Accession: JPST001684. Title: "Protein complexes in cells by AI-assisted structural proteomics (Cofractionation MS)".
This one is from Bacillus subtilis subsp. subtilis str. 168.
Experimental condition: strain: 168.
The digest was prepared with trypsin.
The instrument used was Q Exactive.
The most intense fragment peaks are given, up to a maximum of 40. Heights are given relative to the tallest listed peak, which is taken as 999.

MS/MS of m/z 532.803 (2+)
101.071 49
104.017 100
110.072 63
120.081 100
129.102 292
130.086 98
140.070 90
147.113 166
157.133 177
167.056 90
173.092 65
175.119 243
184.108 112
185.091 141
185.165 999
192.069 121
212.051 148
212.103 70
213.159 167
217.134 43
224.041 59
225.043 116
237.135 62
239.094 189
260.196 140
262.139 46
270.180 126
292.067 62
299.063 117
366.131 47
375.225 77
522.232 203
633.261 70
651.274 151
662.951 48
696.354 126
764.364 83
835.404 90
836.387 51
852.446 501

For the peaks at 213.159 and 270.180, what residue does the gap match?
With a residue mass of 57.021, glycine (G) matches the gap of 57.021.

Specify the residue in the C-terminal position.
Residue: lysine (K).

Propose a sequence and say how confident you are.
VIGVASYDLK [99%]

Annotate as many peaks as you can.
y1 at 147.113, y2 at 260.196, y3 at 375.225, y6 at 696.354, y8 at 852.446, b2 at 213.159, b3 at 270.180, y1-H2O at 129.102, y1-NH3 at 130.086, a2 at 185.165, SYD internal at 366.131

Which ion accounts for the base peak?
The peak at m/z 185.165 belongs to a2, i.e. the first 2 residues (VI), charge 1+, minus CO.

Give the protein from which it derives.
Methyl-accepting chemotaxis protein McpC (mcpC, P54576), residues 174 to 183.